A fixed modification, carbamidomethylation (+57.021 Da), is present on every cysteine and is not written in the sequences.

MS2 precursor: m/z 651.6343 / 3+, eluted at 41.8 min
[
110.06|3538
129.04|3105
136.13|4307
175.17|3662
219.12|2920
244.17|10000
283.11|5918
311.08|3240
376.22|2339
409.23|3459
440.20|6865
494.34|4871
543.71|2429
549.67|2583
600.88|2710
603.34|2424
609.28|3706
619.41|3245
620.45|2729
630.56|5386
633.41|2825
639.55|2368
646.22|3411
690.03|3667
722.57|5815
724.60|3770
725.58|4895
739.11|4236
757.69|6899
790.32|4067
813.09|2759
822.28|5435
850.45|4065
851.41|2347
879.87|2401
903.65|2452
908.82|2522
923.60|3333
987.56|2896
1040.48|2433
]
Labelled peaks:
ion	m/z
y1 +R	175.17
y7	850.45
y8 +H	987.56
y8(2+)	494.34
y13(2+)	757.69
y14(2+) +E	822.28
y15(2+) +Y	903.65
b2 +M(+15.99)Y	311.08
b3 +E	440.20
y5-H2O	633.41
y14-H2O(2+)	813.09
a2	283.11
imm. H	110.06
imm. Y	136.13
y7 M+1	851.41
Peptide call: M(+15.99)YEANEIVHQATVEM(+15.99)R
Estimated confidence: 0.99
PTMs: oxidation on M1 and oxidation on M15; Precursor mass error: +2.2 ppm; Cleavages seen: 6 of 15; Source protein: Mitochondrial import inner membrane translocase subunit (TGME49_227870, A0A125YRF3); Stretches of unproven order: A4-V8, Q10-M15

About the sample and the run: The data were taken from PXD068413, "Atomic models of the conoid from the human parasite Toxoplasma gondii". Species of origin: Toxoplasma gondii. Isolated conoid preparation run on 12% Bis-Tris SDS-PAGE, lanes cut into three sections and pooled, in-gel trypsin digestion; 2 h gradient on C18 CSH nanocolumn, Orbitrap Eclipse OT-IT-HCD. The digesting enzyme was trypsin. Instrument | Orbitrap Eclipse. Expect fragment mass errors of up to 0.5 m/z.